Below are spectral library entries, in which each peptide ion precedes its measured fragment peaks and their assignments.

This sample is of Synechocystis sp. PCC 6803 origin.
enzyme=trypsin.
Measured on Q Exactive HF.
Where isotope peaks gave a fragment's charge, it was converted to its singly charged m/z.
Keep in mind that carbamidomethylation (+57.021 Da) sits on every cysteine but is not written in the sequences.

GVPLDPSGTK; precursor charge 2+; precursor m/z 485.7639
104.071 = 39,
107.049 = 21,
108.580 = 11,
110.072 = 59,
123.080 = 12,
123.988 = 12,
126.077 = 20,
129.102 = 893 [a2],
129.363 = 12,
130.086 = 37 [y1-NH3],
136.076 = 93,
136.542 = 12,
137.140 = 11,
143.118 = 39,
145.756 = 12,
147.113 = 124 [y1],
154.994 = 11,
156.065 = 19,
157.097 = 171 [b2],
162.241 = 11,
163.796 = 11,
164.547 = 10,
166.335 = 17,
171.112 = 14,
175.119 = 37,
183.149 = 625 [PL-CO internal],
198.110 = 19,
204.598 = 11,
211.144 = 255 [PL internal],
213.745 = 108,
213.752 = 172,
226.119 = 12,
228.145 = 22,
248.160 = 25 [y2],
248.934 = 12,
253.093 = 29,
281.178 = 12,
301.816 = 45,
305.181 = 38 [y3],
325.150 = 29,
326.170 = 268 [PLD internal],
343.160 = 32 [PSGT internal],
361.171 = 21,
373.207 = 36,
407.205 = 12,
453.246 = 13,
458.187 = 29,
462.746 = 15,
467.231 = 330,
471.256 = 68 [y5-H2O],
488.287 = 12,
489.266 = 999 [y5],
567.277 = 15 [PLDPSG internal],
586.282 = 51 [y6-H2O],
600.840 = 12,
604.293 = 632 [y6],
650.314 = 28,
668.324 = 16,
673.881 = 12,
717.377 = 403 [y7],
773.792 = 13,
801.398 = 42,
814.429 = 760 [y8],
858.051 = 12
Probability: 99%

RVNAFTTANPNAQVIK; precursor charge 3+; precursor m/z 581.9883
101.071 = 82 [imm. Q],
104.053 = 92,
110.071 = 108,
112.087 = 93 [imm. R-NH3],
113.071 = 162,
119.049 = 69,
120.081 = 368 [b2-NH3 2+],
122.794 = 53,
123.080 = 186,
129.102 = 999 [y1-H2O],
130.086 = 168 [y1-NH3],
133.086 = 56,
136.076 = 306,
147.113 = 484 [y1],
157.133 = 139,
161.074 = 52,
186.087 = 61,
214.543 = 305,
214.549 = 666,
225.097 = 122,
236.066 = 83,
253.093 = 529,
260.197 = 79 [y2],
262.139 = 533,
267.828 = 100,
301.816 = 98,
339.901 = 72,
345.937 = 53,
350.109 = 54,
368.119 = 59,
377.702 = 70,
398.294 = 157,
408.258 = 56,
411.197 = 59 [PNAQ internal],
441.256 = 271 [b4],
449.692 = 131,
492.193 = 90,
510.267 = 204 [PNAQV internal],
540.168 = 246,
553.272 = 120,
588.324 = 251 [b5],
607.219 = 366,
619.645 = 54,
624.309 = 203,
637.246 = 88,
656.264 = 58,
671.362 = 142 [b6-H2O],
672.402 = 167 [y6],
689.372 = 88 [b6],
735.314 = 82,
759.648 = 54,
769.455 = 626 [y7],
772.408 = 206 [b7-H2O],
790.419 = 242 [b7],
851.437 = 65,
861.457 = 142 [b8],
883.497 = 193 [y8],
941.966 = 56,
975.500 = 88 [b9],
1045.563 = 87,
1059.434 = 87,
1400.618 = 53,
1405.679 = 59,
2160.505 = 54
Probability: 99%

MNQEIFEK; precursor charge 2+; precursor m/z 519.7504
101.071 = 57 [imm. Q],
102.055 = 31 [imm. E],
104.053 = 697 [imm. M],
120.081 = 70 [imm. F],
123.042 = 23,
123.081 = 22,
129.102 = 139 [y1-H2O],
130.086 = 86 [y1-NH3],
132.077 = 29,
133.086 = 90,
136.075 = 24,
137.057 = 27,
141.055 = 21,
147.113 = 165 [y1],
149.045 = 95,
167.055 = 323,
168.055 = 23,
177.112 = 36,
197.078 = 105,
201.069 = 133,
203.055 = 20,
214.343 = 99,
214.349 = 37,
221.084 = 24,
223.063 = 41,
225.043 = 27,
226.082 = 21,
229.064 = 111 [b2-NH3],
239.094 = 67,
243.109 = 38 [NQ internal],
246.090 = 128 [b2],
249.123 = 23 [FE-CO internal],
258.108 = 38 [QE internal],
258.144 = 105 [y2-H2O],
271.115 = 487,
276.155 = 106 [y2],
277.118 = 44 [FE internal],
281.051 = 88,
296.087 = 22,
299.061 = 999,
344.975 = 217,
353.181 = 18 [QEI-H2O internal],
354.165 = 22,
355.124 = 18,
357.122 = 18 [b3-NH3],
359.027 = 126,
371.191 = 32 [QEI internal],
372.151 = 54 [NQE internal],
374.148 = 19 [b3],
393.140 = 21,
415.035 = 149,
423.223 = 345 [y3],
441.143 = 21,
485.235 = 27 [NQEI internal],
486.164 = 39 [b4-NH3],
536.307 = 149 [y4],
647.338 = 20 [y5-H2O],
665.350 = 137 [y5],
775.396 = 33 [y6-H2O],
776.380 = 118 [y6-NH3],
793.407 = 111 [y6],
872.412 = 21,
890.424 = 101 [y7-NH3],
907.452 = 270 [y7]
Probability: 99%